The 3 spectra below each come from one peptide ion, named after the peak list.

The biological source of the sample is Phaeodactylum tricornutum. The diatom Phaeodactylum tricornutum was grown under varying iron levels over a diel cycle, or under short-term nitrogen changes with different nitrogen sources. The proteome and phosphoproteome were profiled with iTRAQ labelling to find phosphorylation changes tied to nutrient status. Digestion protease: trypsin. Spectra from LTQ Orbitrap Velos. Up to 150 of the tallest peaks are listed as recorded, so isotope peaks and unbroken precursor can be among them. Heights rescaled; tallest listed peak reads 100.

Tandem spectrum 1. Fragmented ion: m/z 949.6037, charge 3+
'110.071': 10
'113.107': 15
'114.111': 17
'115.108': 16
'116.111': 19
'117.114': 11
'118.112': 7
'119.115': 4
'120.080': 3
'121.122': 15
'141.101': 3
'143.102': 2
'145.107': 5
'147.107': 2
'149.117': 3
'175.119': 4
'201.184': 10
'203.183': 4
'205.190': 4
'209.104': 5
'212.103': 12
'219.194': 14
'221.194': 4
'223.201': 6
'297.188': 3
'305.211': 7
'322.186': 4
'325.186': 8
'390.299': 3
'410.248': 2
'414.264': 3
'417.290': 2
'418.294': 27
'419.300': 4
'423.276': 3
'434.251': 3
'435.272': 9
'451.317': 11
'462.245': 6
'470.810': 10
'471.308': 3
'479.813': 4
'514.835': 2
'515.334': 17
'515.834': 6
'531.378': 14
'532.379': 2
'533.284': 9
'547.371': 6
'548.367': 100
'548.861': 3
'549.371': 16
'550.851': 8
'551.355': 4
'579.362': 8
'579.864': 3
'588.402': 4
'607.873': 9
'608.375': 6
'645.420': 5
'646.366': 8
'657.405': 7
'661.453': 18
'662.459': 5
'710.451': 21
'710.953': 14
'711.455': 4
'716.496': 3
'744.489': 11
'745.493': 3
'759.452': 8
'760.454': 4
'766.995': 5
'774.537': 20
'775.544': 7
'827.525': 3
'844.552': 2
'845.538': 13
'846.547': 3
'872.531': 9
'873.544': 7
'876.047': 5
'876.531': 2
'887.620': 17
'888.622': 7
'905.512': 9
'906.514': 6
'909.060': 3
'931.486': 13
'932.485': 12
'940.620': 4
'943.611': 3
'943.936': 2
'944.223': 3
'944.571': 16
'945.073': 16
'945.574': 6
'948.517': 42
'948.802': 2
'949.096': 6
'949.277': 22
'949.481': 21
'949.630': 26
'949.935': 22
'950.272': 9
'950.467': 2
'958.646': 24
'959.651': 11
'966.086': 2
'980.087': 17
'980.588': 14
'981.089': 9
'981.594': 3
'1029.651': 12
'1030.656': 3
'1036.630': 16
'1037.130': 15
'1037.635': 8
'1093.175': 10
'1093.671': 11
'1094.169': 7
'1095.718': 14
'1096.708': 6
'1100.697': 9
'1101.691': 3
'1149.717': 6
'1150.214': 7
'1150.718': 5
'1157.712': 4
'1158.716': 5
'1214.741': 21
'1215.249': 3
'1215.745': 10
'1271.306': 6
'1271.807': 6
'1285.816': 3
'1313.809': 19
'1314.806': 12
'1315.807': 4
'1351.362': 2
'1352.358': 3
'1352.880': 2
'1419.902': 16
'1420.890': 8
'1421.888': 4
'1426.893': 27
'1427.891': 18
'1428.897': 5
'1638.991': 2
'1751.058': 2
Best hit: [+304.2054]-LLGGVTIAAGGVLPNIHAILLPK[+304.2054] at M+1
Reliability: confident
Modified residues: an iTRAQ 8-plex tag on the N-terminus and an iTRAQ 8-plex tag on K23; Backbone bonds with an ion: 19 of 22; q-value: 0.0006
Identified fragments: y2 548.367; b1 418.294; b13 1426.893; y6 958.646; y10 2+ 710.451; b11 1214.741; y4 774.537; tag reporter 116.111; b12 1313.809; b13 13C 1427.891; y3 661.453; tag reporter 114.111; b18 2+ 980.087; y5 887.620; b17 2+ 944.571; y10 1419.902; tag reporter 115.108; y2 13C 549.371; b19 2+ 1036.630; b17 2+ 13C 945.073; tag reporter 121.122; tag reporter 113.107; b19 2+ 13C 1037.130; y7 1095.718; b2 531.378; y10 2+ 13C 710.953; b18 2+ 13C 980.588; b6 845.538; b12 13C 1314.806; internal PN 212.103; b8 1029.651; tag reporter 117.114; b20 2+ 13C 1093.671; y1 451.317; b5 744.489; y6 13C 959.651; b11 13C 1215.745; b20 2+ 1093.175; Imm-H 110.071; b9 1100.697; b18 2+ 13C2 981.089; internal IHAI 435.272; internal PNIHA 533.284; internal PNIHAI 646.366; b19 2+ 13C2 1037.635; internal LPN 325.186; b20 2+ 13C2 1094.169; cleaved tag 305.211; tag reporter 118.112; y5 13C 888.622; y4 13C 775.544; b21 2+ 13C 1150.214; b21 2+ 1149.717; internal PNIH 462.245; b17 2+ 13C2 945.574; b13 13C2 1428.897; internal HA 209.104; b21 2+ 13C2 1150.718; y11 2+ 766.995; y3 13C 662.459; b4 645.420; b10 13C 1158.716; tag reporter 119.115; b3 588.402; b10 1157.712; b7-H2O 940.620; internal IHA 322.186; y10 2+ 13C2 711.455; b12 13C2 1315.807; b1 13C 419.300; b6 13C 846.547; b9 13C 1101.691; b8 13C 1030.656; a1 390.299; b5 13C 745.493; a5 716.496; y15 2+ 909.060; b6-H2O 827.525; a12 1285.816; b18 2+ 13C3 981.594; b16 1751.058; b2 13C 532.379

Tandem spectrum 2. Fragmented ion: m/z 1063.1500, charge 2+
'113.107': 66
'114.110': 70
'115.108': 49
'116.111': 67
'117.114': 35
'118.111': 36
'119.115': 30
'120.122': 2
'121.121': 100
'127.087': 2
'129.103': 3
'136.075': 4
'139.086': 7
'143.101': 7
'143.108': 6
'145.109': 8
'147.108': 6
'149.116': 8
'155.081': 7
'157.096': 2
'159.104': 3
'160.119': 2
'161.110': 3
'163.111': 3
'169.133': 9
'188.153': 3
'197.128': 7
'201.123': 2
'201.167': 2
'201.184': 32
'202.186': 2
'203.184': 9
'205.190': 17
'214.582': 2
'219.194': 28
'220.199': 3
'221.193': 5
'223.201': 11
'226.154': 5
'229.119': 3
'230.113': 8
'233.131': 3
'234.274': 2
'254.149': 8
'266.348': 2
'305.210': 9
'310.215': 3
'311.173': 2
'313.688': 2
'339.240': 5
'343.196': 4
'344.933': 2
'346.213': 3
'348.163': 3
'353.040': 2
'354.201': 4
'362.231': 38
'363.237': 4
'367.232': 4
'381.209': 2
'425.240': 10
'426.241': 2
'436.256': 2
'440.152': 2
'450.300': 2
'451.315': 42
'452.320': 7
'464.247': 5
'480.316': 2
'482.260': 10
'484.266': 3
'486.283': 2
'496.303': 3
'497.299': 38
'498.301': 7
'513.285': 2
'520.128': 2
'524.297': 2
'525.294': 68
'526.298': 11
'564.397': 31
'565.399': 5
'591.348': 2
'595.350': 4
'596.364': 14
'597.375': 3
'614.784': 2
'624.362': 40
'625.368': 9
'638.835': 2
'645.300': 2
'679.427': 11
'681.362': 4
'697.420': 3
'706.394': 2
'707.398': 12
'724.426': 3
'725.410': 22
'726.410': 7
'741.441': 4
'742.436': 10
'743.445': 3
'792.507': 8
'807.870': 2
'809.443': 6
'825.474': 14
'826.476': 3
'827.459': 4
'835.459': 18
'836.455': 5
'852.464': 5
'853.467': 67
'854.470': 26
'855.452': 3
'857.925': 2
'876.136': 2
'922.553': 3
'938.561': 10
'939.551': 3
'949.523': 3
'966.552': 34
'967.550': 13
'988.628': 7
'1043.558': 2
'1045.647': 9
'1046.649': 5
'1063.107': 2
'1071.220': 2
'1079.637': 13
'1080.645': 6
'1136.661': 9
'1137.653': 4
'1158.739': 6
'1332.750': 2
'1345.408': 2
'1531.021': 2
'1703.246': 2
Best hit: [+304.2054]-GYVTQIIGPVLDIK[+304.2054] at M+1
Reliability: confident
Modified residues: an iTRAQ 8-plex tag on the N-terminus and an iTRAQ 8-plex tag on K14; Backbone bonds with an ion: 12 of 13; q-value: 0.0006
Identified fragments: tag reporter 121.121; tag reporter 114.110; b2 525.294; b5 853.467; tag reporter 116.111; tag reporter 113.107; tag reporter 115.108; y1 451.315; b3 624.362; a2 497.299; b1 362.231; tag reporter 118.111; tag reporter 117.114; b6 966.552; y2 564.397; tag reporter 119.115; b5 13C 854.470; b4 725.410; b5-H2O 835.459; a5 825.474; a3 596.364; b7 1079.637; b6 13C 967.550; b4-H2O 707.398; b2 13C 526.298; y3 679.427; a6 938.561; internal PVLD 425.240; b8 1136.661; b3 13C 625.368; y7 1045.647; cleaved tag 305.210; internal PV-CO 169.133; y4 792.507; internal GPV 254.149; internal TQ 230.113; b4 13C 726.410; y1 13C 452.320; internal PV 197.128; internal GP 155.081; a2 13C 498.301; y6 988.628; y8 1158.739; b7 13C 1080.645; y2 13C 565.399; b5-H2O 13C 836.455; y7 13C 1046.649; Imm-Y 136.075; internal IGPV 367.232; b1 13C 363.237; internal TQI 343.196; internal LD 229.119; a5 13C 826.476; b6-NH3 949.523; internal VT 201.123; tag reporter 120.122; internal GP-CO 127.087; internal PVLD 13C 426.241

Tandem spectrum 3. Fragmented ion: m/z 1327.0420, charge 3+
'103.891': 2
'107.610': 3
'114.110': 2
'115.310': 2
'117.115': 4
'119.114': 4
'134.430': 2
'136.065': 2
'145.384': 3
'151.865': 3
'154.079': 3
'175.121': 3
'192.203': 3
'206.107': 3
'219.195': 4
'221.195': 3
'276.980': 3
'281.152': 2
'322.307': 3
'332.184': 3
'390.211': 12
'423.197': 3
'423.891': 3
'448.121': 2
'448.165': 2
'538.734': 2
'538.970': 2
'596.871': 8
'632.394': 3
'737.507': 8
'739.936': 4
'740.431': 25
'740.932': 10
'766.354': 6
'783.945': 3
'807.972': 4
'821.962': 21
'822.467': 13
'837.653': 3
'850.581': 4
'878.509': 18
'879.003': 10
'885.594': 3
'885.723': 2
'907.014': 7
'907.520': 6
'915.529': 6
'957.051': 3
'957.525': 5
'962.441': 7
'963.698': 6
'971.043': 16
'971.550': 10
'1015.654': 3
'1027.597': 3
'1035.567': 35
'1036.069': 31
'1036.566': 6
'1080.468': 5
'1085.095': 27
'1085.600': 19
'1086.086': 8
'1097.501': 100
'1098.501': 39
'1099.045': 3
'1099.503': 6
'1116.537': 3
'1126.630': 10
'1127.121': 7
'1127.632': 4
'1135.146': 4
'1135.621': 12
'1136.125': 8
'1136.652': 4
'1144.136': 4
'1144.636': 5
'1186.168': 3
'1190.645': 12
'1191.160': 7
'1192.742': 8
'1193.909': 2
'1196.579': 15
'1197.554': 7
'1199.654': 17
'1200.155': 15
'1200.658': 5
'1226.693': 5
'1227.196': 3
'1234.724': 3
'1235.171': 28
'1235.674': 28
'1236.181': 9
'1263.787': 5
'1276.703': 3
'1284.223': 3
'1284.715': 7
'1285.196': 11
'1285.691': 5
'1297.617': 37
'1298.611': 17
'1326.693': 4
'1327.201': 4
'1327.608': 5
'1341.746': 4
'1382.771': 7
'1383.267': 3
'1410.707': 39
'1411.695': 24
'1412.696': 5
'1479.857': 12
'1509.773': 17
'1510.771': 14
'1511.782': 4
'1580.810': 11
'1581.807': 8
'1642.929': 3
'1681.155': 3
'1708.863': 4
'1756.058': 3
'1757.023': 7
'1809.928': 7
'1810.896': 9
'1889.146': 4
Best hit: [+304.2054]-K[+304.2054]LINDATDYLGQEVTQAVITVPAYFNDSQR at M+1
Reliability: confident
Modified residues: an iTRAQ 8-plex tag on the N-terminus and an iTRAQ 8-plex tag on K1; Backbone bonds with an ion: 22 of 29; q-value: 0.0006
Identified fragments: y9 1097.501; y9 13C 1098.501; y12 1410.707; y11 1297.617; b13 2+ 1035.567; b13 2+ 13C 1036.069; b17 2+ 13C 1235.674; b17 2+ 1235.171; b14 2+ 1085.095; b8 2+ 740.431; b9 2+ 821.962; b14 2+ 13C 1085.600; b10 2+ 878.509; y13 1509.773; b16 2+ 1199.654; y11 13C 1298.611; b12 2+ 971.043; b16 2+ 13C 1200.155; y10 1196.579; y13 13C 1510.771; b9 2+ 13C 822.467; b8 1479.857; b15 2+ 1135.621; y3 390.211; b16-H2O 2+ 1190.645; y14 1580.810; b15-H2O 2+ 1126.630; b8 2+ 13C 740.932; b12 2+ 13C 971.550; b10 2+ 13C 879.003; b17 2+ 13C2 1236.181; b5 1192.742; b1 737.507; y14 13C 1581.807; b15 2+ 13C 1136.125; b5 2+ 596.871; b18 2+ 1284.715; b20-H2O 2+ 1382.771; y16 1809.928; b11 2+ 907.014; b13 2+ 13C2 1036.566; b11 2+ 13C 907.520; y9 13C2 1099.503; y6 766.354; b3 963.698; b16 2+ 13C2 1200.658; y9-NH3 1080.468; b6 1263.787; y15 1708.863; tag reporter 119.114; b2 850.581; y13 13C2 1511.782; tag reporter 117.115; b6 2+ 632.394; b20-H2O 2+ 13C 1383.267; y1 175.121; b9 1642.929; tag reporter 114.110